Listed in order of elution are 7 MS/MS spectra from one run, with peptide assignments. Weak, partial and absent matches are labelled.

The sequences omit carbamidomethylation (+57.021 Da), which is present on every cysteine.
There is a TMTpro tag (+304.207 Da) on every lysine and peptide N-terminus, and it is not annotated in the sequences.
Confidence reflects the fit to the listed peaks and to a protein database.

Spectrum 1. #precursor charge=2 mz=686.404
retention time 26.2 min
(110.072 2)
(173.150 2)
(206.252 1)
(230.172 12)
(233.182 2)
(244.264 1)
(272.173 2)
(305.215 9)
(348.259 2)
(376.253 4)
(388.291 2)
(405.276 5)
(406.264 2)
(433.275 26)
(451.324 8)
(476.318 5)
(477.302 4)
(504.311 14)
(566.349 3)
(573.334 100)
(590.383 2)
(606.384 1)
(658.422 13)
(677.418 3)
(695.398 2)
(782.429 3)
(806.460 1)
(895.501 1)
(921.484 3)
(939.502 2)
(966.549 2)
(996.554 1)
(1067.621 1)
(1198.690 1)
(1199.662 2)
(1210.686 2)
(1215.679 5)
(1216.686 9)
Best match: ATLSEDK (high)
Molecular formula: C47[13C]14H104N10[15N]4O20 | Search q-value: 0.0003 | Species: Mus musculus | Order not fixed by the main ion series: none
Explained peaks:
305.215: whole tag
348.259: a1
376.253: b1
451.324: y1
477.302: b2
566.349: y2
590.383: b3
677.418: b4
695.398: y3
782.429: y4
806.460: b5
895.501: y5
921.484: b6
996.554: y6

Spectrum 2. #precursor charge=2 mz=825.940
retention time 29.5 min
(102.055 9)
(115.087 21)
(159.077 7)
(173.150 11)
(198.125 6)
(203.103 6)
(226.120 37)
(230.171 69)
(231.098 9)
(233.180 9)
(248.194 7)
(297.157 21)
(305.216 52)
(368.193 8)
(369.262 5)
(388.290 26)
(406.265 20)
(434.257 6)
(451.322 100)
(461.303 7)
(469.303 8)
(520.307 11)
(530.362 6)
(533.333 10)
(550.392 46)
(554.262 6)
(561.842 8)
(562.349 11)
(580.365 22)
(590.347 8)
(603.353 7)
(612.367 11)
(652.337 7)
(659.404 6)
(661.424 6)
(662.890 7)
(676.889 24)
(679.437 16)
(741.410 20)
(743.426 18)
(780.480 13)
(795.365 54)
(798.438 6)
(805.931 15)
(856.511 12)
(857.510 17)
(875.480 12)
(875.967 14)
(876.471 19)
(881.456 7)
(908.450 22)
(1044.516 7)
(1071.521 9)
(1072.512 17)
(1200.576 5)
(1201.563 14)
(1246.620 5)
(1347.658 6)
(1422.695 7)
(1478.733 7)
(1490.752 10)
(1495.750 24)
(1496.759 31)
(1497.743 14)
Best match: TNCDLYEK (very high)
Molecular formula: C59[13C]14H117N13[15N]4O23S | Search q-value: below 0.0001 | Species: Mus musculus | Order not fixed by the main ion series: C3-D4
Explained peaks:
102.055: imm E
305.216: whole tag
406.265: b1
451.322: y1
520.307: b2
562.349: y2-H2O
580.365: y2
652.337: a3
743.426: y3
795.365: b4
856.511: y4
908.450: b5
1071.521: b6

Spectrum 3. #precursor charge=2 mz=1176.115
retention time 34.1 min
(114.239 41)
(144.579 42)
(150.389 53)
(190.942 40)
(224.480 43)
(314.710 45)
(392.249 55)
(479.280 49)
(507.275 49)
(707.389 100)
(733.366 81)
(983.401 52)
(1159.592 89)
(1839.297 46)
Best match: SSIDSQASLSGPLAGSAAGSGAR (low)
Explained peaks:
392.249: b1
479.280: b2
707.389: b4
733.366: y9

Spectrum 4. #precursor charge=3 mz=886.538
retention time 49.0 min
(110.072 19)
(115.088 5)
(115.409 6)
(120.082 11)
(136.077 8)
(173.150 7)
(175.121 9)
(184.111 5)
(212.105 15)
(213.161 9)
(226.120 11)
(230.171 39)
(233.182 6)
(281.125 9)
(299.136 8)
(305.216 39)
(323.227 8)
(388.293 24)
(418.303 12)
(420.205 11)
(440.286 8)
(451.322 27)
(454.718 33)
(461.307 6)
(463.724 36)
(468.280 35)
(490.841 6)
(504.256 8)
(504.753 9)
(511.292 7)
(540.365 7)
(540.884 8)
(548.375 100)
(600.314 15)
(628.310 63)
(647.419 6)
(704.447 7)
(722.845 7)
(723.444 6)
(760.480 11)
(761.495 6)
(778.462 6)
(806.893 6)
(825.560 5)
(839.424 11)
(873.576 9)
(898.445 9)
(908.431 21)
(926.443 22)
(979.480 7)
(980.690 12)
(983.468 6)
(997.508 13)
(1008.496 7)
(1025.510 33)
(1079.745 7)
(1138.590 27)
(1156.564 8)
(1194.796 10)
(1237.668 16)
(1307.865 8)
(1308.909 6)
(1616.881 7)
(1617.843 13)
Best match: YCPNSVLVIIDVKPK (very high)
Molecular formula: C104[13C]21H208N22[15N]6O31S | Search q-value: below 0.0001 | Species: Mus musculus | Order not fixed by the main ion series: P3-S5
Explained peaks:
136.077: imm Y
184.111: int. PN-CO
212.105: int. PN
213.161: int. VL
281.125: int. PNS-H2O
299.136: int. PNS
305.216: whole tag
440.286: a1
451.322: y1
468.280: b1
490.841: y3++
511.292: int. PNSVL
548.375: y2
600.314: a2
628.310: b2
898.445: a5
908.431: b5-H2O
926.443: b5
980.690: y3
997.508: a6
1008.496: b6-NH3
1025.510: b6
1079.745: y4
1138.590: b7
1194.796: y5
1237.668: b8
1307.865: y6

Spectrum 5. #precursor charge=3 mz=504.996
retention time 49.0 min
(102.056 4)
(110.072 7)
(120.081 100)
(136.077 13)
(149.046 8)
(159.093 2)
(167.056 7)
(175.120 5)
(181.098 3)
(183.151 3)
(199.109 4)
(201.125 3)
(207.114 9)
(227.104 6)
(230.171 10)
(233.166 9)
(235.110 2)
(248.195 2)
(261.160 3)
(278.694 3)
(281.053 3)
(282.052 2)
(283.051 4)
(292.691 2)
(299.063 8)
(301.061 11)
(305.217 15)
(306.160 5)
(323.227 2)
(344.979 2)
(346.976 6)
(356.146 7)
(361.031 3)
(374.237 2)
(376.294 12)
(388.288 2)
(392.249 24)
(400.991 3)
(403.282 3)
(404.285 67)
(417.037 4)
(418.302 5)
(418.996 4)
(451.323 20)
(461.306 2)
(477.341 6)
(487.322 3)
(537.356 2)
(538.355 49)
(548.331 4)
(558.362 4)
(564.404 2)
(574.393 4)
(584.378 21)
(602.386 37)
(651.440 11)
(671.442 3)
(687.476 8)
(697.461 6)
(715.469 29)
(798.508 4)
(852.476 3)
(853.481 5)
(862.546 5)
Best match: VPTIFLSK (very high)
Molecular formula: C60[13C]14H123N11[15N]4O17 | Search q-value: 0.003 | Species: Mus musculus | Order not fixed by the main ion series: P2-T3
Explained peaks:
120.081: imm F
181.098: int. PT-H2O
199.109: int. PT
201.125: int. LS
233.166: int. IF-CO
261.160: int. IF
305.217: whole tag
376.294: a1
404.285: b1
451.323: y1
538.355: y2
574.393: a3
584.378: b3-H2O
602.386: b3
651.440: y3
687.476: a4
697.461: b4-H2O
715.469: b4
798.508: y4
862.546: b5

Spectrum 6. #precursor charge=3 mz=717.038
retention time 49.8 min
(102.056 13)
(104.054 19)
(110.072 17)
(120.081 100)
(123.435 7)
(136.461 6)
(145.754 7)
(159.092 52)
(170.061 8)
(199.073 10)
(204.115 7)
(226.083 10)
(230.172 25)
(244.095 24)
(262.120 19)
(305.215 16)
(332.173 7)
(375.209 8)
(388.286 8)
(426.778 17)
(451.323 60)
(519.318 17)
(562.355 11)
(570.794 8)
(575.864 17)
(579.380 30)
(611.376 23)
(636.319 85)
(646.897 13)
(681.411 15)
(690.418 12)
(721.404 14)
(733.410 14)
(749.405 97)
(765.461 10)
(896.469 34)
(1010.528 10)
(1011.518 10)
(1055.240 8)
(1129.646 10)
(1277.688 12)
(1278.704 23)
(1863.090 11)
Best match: SEDLFNEMNWQK (very high)
Molecular formula: C83[13C]14H147N19[15N]4O29S | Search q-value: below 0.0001 | Species: Mus musculus | Order not fixed by the main ion series: S1-D3, E7-N9
Explained peaks:
102.056: imm E
104.054: imm M
120.081: imm F
159.092: imm W
226.083: int. NE-H2O
244.095: int. NE
262.120: int. FN
305.215: whole tag
451.323: y1
562.355: y2-NH3
579.380: y2
636.319: b3
721.404: a4
749.405: b4
765.461: y3
896.469: b5
1010.528: b6

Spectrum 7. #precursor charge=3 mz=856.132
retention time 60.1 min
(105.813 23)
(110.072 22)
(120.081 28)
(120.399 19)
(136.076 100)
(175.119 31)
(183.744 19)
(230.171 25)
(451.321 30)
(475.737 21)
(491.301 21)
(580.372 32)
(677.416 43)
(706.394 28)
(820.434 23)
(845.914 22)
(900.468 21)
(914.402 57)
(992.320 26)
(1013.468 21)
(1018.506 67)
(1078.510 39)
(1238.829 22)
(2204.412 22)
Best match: WNTNEEIASYLITFEK (high)
Molecular formula: C106[13C]14H182N22[15N]4O35 | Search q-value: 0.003 | Species: Mus musculus | Order not fixed by the main ion series: N2-T3, I7-F14
Explained peaks:
120.081: imm F
136.076: imm Y
451.321: y1
491.301: b1
580.372: y2
706.394: b3
820.434: b4
1078.510: b6

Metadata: Material from Mus musculus was analysed. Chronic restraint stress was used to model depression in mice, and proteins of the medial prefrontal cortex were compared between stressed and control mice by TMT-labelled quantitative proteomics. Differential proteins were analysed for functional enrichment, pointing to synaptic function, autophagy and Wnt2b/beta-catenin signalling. Experimental condition: material: medial prefrontal cortex. The digestion used trypsin. Instrument: Orbitrap Fusion Lumos.